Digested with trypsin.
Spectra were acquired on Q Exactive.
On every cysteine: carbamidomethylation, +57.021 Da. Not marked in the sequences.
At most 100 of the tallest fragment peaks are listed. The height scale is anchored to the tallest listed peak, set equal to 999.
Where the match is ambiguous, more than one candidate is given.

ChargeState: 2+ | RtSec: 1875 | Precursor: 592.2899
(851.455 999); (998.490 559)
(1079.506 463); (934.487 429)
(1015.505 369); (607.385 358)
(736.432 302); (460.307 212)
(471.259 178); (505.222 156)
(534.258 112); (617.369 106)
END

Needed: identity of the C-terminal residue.
Lysine, symbol K.

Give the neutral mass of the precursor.
That works out to 1182.565 Da: (m/z − 1.00728) × 2.

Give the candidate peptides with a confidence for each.
NAM(ox)DEFLISK
Confidence: 0.99
Not ruled out: none in contention

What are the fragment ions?
y5 607.385; y6 736.432; y7 851.455; y8-CH4SO 934.487; y8 998.490